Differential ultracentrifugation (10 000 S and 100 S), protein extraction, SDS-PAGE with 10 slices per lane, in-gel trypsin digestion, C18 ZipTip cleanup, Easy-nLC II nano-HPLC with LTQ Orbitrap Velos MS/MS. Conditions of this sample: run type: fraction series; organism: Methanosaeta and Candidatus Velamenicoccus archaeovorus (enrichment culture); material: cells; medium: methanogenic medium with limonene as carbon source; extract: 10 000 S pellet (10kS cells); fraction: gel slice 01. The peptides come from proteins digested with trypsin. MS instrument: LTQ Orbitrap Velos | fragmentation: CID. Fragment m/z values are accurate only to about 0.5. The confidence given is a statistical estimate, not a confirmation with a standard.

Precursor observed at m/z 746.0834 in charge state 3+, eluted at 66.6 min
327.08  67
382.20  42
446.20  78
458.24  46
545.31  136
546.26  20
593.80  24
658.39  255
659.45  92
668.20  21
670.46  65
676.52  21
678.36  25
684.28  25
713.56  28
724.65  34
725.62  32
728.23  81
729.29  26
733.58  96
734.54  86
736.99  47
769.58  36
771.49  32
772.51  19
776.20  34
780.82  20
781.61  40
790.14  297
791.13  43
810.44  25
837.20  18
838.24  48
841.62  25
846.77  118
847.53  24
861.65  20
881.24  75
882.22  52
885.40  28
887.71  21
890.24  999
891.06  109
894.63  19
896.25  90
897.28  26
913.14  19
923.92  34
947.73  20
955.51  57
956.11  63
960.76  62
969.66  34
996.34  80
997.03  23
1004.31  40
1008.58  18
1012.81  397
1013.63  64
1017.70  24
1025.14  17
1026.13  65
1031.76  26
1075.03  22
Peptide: VINMPTIKPLDENILVEAAR
Match confidence: 99%
Alternative assignments: none
Molecular formula: C99H170N26O30S | Theoretical neutral mass: 2235.2297 Da | Matched intensity: 67% | Bond coverage: 13 of 19 | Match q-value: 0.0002 | Observed mass: 2235.228 Da | Residues whose order the peaks leave open: V1-I2, T6-K8, P9-E12
Ions assigned: b_3 327.08, y_4 446.20, b_4 458.24, y_5 545.31, y_5 M+1 546.26, y_6 658.39, y_6 M+1 659.45, y_12²⁺ 670.46, b_12²⁺ 676.52, b_13²⁺ 733.58, y_7 771.49, y_7 M+1 772.51, b_14²⁺ 790.14, y_15²⁺ 841.62, b_15²⁺ 846.77, y_8 885.40, y_16²⁺ 890.24, b_16²⁺ 896.25, y_17²⁺ 955.51, b_17²⁺ 960.76, b_18²⁺ 996.34, y_18²⁺ 1012.81, b_19²⁺ 1031.76